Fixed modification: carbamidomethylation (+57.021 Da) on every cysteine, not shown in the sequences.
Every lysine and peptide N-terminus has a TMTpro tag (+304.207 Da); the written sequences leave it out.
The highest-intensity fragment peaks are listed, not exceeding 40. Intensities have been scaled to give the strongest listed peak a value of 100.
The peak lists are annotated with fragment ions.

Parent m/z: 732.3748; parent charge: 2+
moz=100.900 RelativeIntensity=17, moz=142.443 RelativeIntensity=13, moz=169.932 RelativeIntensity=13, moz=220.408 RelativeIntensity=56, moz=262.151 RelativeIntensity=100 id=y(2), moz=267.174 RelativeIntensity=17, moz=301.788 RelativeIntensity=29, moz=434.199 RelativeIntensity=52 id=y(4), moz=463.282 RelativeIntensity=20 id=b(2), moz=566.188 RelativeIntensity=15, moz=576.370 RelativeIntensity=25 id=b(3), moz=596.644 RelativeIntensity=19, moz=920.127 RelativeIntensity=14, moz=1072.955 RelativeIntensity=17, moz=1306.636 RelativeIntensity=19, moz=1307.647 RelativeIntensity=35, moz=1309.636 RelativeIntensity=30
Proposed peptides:
1) ASLPQNDGDSR	strong
Mods: only the fixed ones
Molecular formula: C53[13C]7H99N17[15N]2O23
Error: +0.9 ppm
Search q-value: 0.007
Neutral mass: 1462.735 Da
Residues whose order the peaks leave open: A1-S2, P4-D7, G8-D9, S10-R11

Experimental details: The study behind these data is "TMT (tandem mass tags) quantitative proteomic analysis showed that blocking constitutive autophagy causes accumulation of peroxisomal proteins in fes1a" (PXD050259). Sample origin: Arabidopsis thaliana. The sample: material: seedlings; medium: MS solid medium. Protease for the digest: trypsin. Instrument: Q Exactive HF, HCD.